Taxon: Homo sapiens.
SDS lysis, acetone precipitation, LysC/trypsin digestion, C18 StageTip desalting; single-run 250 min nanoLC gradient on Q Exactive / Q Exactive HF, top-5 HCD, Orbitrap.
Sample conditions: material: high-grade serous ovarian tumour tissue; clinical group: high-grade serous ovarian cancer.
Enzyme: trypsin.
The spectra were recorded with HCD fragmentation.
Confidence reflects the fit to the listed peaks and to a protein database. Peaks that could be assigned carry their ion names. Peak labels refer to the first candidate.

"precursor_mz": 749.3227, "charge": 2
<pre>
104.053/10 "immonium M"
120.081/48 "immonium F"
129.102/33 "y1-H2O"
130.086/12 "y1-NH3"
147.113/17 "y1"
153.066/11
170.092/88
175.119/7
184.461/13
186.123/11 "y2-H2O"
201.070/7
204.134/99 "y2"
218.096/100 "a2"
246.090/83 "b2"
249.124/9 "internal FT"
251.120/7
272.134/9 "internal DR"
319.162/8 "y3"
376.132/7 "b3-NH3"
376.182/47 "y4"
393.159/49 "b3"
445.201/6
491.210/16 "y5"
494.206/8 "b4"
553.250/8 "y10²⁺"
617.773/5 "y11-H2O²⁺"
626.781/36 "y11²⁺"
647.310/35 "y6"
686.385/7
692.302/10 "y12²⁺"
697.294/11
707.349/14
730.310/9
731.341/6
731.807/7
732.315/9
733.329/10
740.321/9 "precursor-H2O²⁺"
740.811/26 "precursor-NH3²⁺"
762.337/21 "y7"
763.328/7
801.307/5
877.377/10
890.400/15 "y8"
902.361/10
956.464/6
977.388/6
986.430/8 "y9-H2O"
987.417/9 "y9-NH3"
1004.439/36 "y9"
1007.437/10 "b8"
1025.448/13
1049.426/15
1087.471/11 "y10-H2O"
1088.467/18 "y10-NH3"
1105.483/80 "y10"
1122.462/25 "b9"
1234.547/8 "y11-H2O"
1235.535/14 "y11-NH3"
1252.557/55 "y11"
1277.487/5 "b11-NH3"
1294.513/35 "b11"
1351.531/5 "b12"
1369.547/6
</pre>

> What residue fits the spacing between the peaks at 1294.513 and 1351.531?
Observed 57.018, residue mass 57.021, matched to glycine (G).

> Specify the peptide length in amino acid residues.
The peptide is 13 residues long.

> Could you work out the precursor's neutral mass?
1496.631 Da [(m/z − 1.00728) × 2].

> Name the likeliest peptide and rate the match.
NMFTNQDRN[Deamidated]GDGK
Match confidence: secure, 99%

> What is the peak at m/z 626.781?
Peak m/z 626.781 -> y11²⁺: the last 11 residues (FTNQDRNGDGK), charge 2+.

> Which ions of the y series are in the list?
y1, y2, y3, y4, y5, y6, y7, y8, y9, y10, y11 and y12.

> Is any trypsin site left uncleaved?
Number missed: 1, directly after R8.

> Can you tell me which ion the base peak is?
The peak at m/z 218.096 is the ion a2, which here means the first 2 residues (NM), charge 1+, minus CO.